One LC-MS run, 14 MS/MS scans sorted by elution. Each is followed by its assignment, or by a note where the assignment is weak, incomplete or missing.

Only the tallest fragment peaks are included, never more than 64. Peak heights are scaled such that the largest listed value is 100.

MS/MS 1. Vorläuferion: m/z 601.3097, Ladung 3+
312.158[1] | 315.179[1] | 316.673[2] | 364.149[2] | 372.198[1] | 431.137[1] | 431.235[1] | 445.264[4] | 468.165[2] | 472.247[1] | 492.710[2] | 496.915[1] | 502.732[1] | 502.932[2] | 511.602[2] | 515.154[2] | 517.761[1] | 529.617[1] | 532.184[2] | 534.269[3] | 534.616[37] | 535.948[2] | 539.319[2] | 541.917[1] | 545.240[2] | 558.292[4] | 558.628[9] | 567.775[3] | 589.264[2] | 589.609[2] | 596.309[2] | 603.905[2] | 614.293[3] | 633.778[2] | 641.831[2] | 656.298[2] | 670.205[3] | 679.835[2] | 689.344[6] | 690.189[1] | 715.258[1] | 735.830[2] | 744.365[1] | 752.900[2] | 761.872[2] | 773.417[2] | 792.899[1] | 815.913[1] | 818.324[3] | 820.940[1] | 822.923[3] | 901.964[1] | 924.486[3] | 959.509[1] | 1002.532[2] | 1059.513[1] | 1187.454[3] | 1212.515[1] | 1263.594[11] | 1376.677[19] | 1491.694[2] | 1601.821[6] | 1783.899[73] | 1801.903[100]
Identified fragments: 445.264 y3, 472.247 b9++, 534.616 y14+++, 539.319 b5, 558.292 y15+++, 567.775 y10++, 614.293 y5-NH3, 679.835 y12-H2O++, 752.900 y13++, 792.899 y14-NH3++, 1263.594 y11, 1376.677 y12, 1601.821 y14, 1801.903 prec
ID: EAPKIETSSLDGENRR, probability 0.90

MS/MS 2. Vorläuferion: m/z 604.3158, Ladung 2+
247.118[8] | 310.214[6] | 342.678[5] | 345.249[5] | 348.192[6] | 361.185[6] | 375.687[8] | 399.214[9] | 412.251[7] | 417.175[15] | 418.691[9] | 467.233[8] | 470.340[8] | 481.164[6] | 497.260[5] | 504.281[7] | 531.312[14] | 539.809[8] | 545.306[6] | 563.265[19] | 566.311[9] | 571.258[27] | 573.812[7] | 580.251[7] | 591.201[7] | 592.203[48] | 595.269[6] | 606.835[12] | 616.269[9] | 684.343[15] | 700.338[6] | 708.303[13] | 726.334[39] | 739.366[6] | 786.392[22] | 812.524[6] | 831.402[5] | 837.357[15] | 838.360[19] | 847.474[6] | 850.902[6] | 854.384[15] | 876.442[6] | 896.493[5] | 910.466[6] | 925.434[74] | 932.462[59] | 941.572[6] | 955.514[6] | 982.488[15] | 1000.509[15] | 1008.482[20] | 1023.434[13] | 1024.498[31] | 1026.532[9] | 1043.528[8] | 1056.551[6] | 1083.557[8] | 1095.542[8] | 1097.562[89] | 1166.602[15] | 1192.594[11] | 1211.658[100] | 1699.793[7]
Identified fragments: 342.678 y6++, 399.214 y3, 571.258 y5, 684.343 y6, 932.462 y8, 1043.528 y9-NH3
ID: FKFTIGDHSR, probability 0.90
Looks chimeric with: IAVAQYSDDVK (2+), giving 563.265 y5, 726.334 y6, 925.434 y8, 1024.498 y9, 1095.542 y10

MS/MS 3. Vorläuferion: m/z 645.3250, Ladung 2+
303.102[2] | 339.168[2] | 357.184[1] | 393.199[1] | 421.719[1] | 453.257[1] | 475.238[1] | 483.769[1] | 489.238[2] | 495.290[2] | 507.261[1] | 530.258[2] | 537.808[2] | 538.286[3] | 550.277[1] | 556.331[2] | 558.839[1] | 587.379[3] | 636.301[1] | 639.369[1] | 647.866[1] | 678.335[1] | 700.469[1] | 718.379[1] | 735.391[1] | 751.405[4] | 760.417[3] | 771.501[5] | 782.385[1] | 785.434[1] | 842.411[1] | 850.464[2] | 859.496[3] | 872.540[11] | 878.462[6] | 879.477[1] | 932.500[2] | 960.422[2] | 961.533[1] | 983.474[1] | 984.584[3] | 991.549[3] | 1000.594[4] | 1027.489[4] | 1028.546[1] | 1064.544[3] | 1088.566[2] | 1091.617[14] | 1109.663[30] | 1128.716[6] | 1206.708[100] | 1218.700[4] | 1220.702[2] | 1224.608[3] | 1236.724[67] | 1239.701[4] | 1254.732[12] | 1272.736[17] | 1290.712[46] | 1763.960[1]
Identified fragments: 303.102 b2, 550.277 y9-NH3++, 760.417 y6, 859.496 y7
ID: [+42.0106]-MEQVNELKEK, probability 0.90

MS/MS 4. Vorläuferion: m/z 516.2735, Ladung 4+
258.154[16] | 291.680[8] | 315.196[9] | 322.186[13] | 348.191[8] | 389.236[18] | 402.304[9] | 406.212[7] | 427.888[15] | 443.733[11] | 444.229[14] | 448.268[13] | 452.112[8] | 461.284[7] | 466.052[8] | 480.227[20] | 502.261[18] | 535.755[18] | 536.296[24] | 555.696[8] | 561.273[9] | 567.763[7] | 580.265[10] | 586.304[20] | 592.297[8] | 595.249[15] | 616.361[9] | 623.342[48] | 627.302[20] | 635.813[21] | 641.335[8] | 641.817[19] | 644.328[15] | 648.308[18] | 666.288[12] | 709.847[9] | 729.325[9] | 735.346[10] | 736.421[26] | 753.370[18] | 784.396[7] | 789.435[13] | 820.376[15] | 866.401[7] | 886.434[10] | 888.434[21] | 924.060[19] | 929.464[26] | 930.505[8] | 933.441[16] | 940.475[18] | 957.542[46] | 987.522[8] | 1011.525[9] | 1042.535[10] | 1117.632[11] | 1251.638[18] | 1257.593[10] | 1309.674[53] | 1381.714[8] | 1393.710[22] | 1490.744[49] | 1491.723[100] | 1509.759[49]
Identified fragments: 322.186 b6-H2O++, 348.191 internal-LSF, 389.236 y3, 443.733 b9-H2O++, 444.229 y12+++, 502.261 b10++, 586.304 b12-H2O++, 623.342 y5, 736.421 y6, 789.435 b8, 930.505 y8, 1042.535 y9-NH3, 1509.759 b15-NH3
ID: QKLGPHAGDVEGHLSFLEK, probability 0.90

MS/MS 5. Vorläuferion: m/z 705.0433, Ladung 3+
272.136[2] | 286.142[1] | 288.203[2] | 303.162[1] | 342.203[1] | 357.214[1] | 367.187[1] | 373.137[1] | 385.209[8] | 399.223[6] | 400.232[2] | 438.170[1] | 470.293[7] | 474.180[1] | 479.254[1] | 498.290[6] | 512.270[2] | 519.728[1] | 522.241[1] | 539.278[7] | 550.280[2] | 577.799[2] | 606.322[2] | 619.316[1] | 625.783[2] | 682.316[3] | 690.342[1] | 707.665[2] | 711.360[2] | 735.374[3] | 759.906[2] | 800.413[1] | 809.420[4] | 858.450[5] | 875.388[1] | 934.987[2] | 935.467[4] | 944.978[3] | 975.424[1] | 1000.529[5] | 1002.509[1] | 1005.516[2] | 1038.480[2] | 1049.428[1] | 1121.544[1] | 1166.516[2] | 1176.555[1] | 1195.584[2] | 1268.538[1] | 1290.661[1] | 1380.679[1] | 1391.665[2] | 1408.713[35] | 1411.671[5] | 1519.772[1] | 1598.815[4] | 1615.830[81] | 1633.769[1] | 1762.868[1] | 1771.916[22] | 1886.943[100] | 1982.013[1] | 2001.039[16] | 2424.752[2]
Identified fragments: 286.142 internal-IDG, 342.203 b3, 385.209 internal-IDGV, 399.223 b4, 470.293 a5, 498.290 b5, 690.342 y5, 935.467 y16-NH3++, 1000.529 y17++, 1290.661 y10, 1598.815 y13-NH3, 1615.830 y13, 1771.916 y15, 1886.943 y16, 1982.013 y17-H2O
ID: IIDGVPVEITEKETREER, probability 0.90

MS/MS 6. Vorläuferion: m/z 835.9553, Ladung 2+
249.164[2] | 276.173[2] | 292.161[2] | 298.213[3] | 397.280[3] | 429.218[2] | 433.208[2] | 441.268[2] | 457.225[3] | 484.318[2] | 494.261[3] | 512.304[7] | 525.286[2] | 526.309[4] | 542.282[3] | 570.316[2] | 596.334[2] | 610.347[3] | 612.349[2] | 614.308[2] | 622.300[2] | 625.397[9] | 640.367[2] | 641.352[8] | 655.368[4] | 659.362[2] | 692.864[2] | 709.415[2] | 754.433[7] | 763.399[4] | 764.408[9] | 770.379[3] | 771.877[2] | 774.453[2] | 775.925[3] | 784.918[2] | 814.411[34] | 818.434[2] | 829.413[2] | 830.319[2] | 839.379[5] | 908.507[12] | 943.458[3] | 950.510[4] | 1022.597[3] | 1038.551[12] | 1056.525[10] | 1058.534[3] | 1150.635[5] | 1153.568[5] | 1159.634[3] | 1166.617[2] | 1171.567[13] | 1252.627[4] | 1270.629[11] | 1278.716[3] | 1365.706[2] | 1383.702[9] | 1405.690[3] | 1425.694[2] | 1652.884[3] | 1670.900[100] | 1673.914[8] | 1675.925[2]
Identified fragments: 494.261 y4-H2O, 763.399 b7, 908.507 y8, 1150.635 y10, 1159.634 b11, 1670.900 prec
ID: GSTFKEIPVTVYTTK, probability 0.90

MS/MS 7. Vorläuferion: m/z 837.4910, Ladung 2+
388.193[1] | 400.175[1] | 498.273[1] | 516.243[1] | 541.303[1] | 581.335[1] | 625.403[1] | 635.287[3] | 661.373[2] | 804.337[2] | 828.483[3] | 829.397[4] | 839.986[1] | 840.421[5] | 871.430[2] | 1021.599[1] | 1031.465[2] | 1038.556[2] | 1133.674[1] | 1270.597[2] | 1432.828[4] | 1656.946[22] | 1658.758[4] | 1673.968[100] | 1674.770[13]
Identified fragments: 541.303 b5, 828.483 prec-H2O++, 1133.674 y10, 1432.828 y13, 1673.968 prec
ID: QIIDAINKVVYKGGR, probability 0.60

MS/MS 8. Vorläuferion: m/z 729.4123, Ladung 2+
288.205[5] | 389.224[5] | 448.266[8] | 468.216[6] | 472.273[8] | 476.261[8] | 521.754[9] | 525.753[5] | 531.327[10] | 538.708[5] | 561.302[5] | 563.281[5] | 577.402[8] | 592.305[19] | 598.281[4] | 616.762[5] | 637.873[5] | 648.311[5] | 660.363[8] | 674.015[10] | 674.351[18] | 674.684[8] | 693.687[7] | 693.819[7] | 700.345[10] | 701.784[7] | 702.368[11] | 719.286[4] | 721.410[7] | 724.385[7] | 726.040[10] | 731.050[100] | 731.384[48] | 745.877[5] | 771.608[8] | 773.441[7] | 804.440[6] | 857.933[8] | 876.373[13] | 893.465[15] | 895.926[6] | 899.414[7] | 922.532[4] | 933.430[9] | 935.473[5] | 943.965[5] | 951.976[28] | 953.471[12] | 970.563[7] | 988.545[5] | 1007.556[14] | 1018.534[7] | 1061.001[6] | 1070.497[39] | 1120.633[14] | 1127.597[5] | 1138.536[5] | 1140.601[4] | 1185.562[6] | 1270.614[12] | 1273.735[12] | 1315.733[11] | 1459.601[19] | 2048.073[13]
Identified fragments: nothing assigned
ID: unknown

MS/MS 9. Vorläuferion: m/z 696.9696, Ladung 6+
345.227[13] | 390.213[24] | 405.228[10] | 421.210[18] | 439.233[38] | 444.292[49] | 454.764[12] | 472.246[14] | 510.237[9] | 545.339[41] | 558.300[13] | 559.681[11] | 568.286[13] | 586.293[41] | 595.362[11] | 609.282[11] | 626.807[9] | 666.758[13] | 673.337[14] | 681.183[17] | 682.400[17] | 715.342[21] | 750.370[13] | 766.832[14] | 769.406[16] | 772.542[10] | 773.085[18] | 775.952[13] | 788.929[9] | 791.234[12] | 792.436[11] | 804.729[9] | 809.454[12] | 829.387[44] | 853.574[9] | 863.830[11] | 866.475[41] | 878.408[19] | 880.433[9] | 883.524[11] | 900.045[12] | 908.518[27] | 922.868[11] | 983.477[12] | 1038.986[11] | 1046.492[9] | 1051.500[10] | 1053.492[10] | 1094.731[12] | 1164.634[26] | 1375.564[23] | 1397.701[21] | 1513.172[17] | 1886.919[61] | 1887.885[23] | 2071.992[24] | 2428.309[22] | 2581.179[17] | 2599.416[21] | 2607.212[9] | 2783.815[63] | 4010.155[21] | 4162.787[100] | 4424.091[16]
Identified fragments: nothing assigned
ID: unknown

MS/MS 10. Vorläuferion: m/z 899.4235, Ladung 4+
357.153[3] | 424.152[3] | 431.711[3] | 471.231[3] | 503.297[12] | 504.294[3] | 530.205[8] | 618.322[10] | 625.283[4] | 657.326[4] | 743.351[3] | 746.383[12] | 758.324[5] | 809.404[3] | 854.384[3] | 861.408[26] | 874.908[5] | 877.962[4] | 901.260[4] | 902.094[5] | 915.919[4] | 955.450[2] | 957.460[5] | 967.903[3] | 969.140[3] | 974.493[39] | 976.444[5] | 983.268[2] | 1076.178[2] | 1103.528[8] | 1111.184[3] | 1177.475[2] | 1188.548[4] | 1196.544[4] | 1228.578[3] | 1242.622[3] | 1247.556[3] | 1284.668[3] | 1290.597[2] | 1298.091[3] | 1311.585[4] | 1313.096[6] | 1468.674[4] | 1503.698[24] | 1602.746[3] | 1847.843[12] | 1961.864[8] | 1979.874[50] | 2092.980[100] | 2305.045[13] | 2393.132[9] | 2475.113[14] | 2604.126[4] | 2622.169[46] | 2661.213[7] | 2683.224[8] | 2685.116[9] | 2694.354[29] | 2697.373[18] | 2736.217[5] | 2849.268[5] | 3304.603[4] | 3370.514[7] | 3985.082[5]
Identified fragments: 503.297 y4, 618.322 y5, 743.351 y13-H2O++, 746.383 y6, 861.408 y7, 915.919 b16-NH3++, 957.460 y8-NH3, 974.493 y8, 1103.528 y9, 1503.698 y13, 1847.843 b16, 1961.864 b17-NH3, 2475.113 b22-NH3, 2604.126 b23-NH3, 2849.268 b25
ID: DIASTPHELYRNDYATMLPDSTEIDQDTINR, probability 0.90

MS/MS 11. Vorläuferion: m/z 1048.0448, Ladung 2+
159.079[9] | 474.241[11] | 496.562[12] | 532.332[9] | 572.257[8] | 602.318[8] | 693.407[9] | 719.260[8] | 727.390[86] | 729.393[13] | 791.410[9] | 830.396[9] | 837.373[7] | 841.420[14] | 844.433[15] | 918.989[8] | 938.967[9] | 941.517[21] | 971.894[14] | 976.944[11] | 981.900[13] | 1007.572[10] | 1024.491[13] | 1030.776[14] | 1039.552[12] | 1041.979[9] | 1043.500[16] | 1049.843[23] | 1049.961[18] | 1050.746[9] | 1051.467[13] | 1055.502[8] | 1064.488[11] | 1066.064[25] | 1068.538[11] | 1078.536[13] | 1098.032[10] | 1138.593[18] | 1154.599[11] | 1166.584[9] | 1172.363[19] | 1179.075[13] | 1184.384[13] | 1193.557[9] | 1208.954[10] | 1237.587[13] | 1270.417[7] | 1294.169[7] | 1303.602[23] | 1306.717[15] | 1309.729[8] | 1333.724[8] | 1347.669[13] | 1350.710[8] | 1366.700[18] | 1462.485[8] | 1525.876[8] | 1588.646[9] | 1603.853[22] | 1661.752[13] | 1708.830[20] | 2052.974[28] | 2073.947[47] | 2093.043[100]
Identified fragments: 159.079 b2, 474.241 b5-H2O, 727.390 y6, 941.517 y8, 1039.552 prec-NH3++, 1055.502 b10, 1237.587 b12-H2O, 1350.710 b13-H2O, 1603.853 y14
ID: SAFSVGLETYVTIPNMPIR, probability 0.90

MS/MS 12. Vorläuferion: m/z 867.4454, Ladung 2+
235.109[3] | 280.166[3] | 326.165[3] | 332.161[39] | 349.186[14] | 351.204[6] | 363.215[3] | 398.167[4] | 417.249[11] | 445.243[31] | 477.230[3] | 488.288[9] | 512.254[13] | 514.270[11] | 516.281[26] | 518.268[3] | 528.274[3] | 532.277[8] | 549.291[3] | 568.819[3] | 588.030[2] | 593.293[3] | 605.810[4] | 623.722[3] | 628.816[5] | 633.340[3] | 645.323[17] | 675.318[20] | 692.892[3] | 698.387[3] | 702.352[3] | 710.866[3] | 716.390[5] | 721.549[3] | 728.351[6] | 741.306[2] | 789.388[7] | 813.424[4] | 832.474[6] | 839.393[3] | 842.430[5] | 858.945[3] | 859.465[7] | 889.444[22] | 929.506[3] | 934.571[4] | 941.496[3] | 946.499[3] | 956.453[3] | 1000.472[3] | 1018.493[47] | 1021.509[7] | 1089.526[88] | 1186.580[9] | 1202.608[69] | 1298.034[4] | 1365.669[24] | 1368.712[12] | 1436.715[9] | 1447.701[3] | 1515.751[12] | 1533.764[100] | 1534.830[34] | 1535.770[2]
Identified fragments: 235.109 internal-AY, 280.166 b3-H2O, 332.161 y3-NH3, 349.186 y3, 351.204 b4-H2O, 445.243 internal-IPAY, 477.230 internal-YLAE, 512.254 y4, 514.270 b5-H2O, 516.281 internal-PAYLA, 532.277 b5, 593.293 y10-NH3++, 645.323 internal-PAYLAE, 675.318 y5, 698.387 b7-H2O, 716.390 b7, 858.945 prec-NH3++, 889.444 y7, 946.499 b9, 1000.472 y8-H2O, 1018.493 y8, 1089.526 y9, 1202.608 y10, 1365.669 y11, 1436.715 y12, 1515.751 y13-H2O, 1533.764 y13
ID: SIPAYLAETLYYAMK, probability 0.99

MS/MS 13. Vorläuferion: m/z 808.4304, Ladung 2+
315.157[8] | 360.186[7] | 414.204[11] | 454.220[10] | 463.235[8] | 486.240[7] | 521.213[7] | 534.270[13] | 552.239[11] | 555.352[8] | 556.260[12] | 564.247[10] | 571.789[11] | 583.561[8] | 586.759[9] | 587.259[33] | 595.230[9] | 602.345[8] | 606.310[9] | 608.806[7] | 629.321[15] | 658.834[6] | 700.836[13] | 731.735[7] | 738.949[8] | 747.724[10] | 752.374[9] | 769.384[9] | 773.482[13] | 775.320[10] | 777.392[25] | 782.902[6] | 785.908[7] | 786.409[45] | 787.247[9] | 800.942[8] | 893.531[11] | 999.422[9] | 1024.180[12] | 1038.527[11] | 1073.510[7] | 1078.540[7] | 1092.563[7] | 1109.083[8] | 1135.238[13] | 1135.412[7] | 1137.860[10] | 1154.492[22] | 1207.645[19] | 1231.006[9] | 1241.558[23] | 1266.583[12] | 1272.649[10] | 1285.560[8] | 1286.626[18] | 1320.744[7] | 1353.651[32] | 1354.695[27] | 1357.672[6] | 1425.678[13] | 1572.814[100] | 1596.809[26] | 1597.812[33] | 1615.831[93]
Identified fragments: nothing assigned
ID: unknown

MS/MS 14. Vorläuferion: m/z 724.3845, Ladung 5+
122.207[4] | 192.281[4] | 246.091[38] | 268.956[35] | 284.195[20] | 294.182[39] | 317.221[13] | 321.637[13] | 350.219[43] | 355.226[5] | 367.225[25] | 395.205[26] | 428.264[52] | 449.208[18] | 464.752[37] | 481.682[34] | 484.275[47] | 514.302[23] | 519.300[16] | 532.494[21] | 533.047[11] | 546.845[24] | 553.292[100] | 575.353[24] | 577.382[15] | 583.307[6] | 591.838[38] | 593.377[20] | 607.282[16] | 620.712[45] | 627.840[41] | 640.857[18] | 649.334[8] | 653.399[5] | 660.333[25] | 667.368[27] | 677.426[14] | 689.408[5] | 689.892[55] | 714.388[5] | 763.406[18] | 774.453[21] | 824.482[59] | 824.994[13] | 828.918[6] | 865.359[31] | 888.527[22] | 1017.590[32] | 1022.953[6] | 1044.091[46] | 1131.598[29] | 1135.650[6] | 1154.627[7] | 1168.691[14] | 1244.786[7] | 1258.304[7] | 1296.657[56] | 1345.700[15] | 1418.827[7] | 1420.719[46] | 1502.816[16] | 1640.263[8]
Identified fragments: nothing assigned
ID: none found

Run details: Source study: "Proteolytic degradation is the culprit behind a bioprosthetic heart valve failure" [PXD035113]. The origin of the sample is Homo sapiens. Leaflet tissue homogenised in T-PER with protease inhibitors, acetone precipitation, urea, DTT/iodoacetamide, trypsin digestion, C18 ZipTip desalting; nanoUHPLC C18 (Bruker Fifteen column), timsTOF Pro DDA-PASEF, positive mode. The protease here was trypsin.